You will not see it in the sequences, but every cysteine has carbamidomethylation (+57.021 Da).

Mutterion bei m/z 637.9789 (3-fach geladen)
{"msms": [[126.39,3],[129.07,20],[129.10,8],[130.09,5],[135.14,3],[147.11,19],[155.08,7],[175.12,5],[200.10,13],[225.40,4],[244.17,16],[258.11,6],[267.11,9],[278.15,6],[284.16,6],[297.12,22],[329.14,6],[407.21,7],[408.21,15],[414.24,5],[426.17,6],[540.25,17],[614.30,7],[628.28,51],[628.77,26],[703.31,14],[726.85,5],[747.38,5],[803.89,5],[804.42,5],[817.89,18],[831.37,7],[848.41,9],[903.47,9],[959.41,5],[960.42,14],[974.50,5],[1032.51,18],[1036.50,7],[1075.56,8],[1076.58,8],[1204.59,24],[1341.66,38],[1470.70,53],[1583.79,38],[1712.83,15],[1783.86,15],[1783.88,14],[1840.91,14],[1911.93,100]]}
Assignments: y1+ (147.11), y2+ (278.15), y10+ (1075.56), y11+ (1204.59), y12+ (1341.66), y13+ (1470.70), y14+ (1583.79), y15+ (1712.83), y16+ (1783.86), y17+++ (614.30), b2+ (129.07), b3+ (200.10), b4+ (329.14), b16++ (817.89), y1-H2O+ (129.10), y1-NH3+ (130.09), y13-H2O++ (726.85), y15-NH3++ (848.41), parent+ (1911.93), int. GAE (258.11), int. EH (267.11)
Match: AGAELEHESEGGRTPLMK
Confidence: 99%
Modifications: none
Monoisotopic mass: 1910.9156 Da
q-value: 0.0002
Source protein: Ankyrin repeat domain-containing protein 17 isoform X1 (LOC113496677, A0A7E5VUF2)
Protein positions: 581-598
Species: Trichoplusia ni
Measured neutral mass: 1910.915 Da
Residues whose order the peaks leave open: S9-L16

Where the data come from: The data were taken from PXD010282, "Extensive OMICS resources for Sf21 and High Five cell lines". The study's record names Spodoptera frugiperda and Trichoplusia ni. The sample: strain: High Five; material: cells; extract: tryptic peptides, high pH reversed-phase prefractionated; method: MaxQuant Andromeda peak list, HCD FTMS. Peptides were produced with trypsin as the protease. Multiply charged fragments may be listed at their singly charged m/z, since the data were charge-deconvoluted.